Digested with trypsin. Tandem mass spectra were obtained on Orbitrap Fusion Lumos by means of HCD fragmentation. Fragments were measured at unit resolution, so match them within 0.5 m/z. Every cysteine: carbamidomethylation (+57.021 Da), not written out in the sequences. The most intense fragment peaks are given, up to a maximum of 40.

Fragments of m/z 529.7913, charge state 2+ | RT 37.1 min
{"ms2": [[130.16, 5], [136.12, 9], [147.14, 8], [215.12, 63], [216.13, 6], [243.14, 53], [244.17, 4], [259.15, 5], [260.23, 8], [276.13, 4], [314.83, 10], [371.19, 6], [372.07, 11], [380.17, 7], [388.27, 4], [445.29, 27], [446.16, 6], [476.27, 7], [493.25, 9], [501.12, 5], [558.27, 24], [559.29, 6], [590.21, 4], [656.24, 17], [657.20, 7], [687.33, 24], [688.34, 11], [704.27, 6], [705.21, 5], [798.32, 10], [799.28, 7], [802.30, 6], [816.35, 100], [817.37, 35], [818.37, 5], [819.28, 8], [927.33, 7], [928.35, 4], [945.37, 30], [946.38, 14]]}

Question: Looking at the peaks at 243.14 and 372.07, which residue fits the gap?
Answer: Gap: 128.93 | Match: glutamate (E) | Residue mass: 129.04

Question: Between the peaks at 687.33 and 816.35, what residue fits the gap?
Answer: The residue mass of glutamate (E) is 129.04, which matches the gap of 129.02.

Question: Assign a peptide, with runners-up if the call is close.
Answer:
  LEEELGQLK, probability 99%

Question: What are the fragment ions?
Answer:
- y1-NH3, 130.16
- y1, 147.14
- a2, 215.12
- b2, 243.14
- y2, 260.23
- y3-NH3, 371.19
- b3, 372.07
- y3, 388.27
- y4, 445.29
- y4 isotope, 446.16
- b4, 501.12
- y5, 558.27
- y5 isotope, 559.29
- y6, 687.33
- y6 isotope, 688.34
- y7-H2O, 798.32
- y7, 816.35
- y7 isotope, 817.37
- y8-H2O, 927.33
- y8, 945.37
- y8 isotope, 946.38

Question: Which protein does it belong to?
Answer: Cytoskeleton-associated protein 4 (A0A480YZR2), residues 364 to 372 (not unique: other genes encoding it, 2).

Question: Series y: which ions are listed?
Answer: y1, y2, y3, y4, y5, y6, y7 and y8.

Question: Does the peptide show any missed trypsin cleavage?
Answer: Missed cleavages: none.

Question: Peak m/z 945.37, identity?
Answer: At m/z 945.37: y8, corresponding to the last 8 residues (EEELGQLK), charge 1+.